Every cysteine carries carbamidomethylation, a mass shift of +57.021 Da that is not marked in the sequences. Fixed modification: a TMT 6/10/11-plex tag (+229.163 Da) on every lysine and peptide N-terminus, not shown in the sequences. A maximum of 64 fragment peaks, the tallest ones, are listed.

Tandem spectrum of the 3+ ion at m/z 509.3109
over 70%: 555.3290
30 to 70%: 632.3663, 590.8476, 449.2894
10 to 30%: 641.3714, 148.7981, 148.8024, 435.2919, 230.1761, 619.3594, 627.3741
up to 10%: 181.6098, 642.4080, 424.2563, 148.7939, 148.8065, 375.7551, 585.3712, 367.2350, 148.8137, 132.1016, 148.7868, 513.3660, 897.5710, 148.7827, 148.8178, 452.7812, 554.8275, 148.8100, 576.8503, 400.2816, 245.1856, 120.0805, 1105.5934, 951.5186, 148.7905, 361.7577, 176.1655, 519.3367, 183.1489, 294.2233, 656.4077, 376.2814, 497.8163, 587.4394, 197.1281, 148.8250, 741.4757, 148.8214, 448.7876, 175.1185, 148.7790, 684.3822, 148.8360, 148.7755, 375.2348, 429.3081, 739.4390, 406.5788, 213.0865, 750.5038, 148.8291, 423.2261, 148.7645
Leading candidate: KYFPDATIL
Conf.: very high
Next best: -
Formula: C68[13C]8H118N12[15N]2O18
Monoisotopic mass: 1524.8958 Da
Mass error: +9.9 ppm
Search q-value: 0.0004
Source protein: Pyruvate kinase I (pykF, P0AD62)
Protein's organism: Escherichia coli
Cleavage: one end was not made by the enzyme
What each peak is: 120.0805 imm(F); 132.1016 y1+; 245.1856 y2+; 294.2233 b1++; 367.2350 b2-NH3++; 375.7551 b2++; 449.2894 b3++; 497.8163 b4++; 555.3290 b5++; 587.4394 b1+; 590.8476 b6++; 632.3663 b7-H2O++; 641.3714 b7++; 750.5038 b2+; 897.5710 b3+

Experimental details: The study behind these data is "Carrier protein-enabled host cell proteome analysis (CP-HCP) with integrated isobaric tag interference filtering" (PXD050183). Taxonomy: Escherichia coli. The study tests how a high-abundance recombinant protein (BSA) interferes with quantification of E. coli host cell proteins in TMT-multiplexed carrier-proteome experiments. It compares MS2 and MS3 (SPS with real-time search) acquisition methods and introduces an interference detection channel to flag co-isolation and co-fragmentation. Digestion of the proteins employed trypsin. Spectra from Orbitrap Fusion, fragmentation method HCD.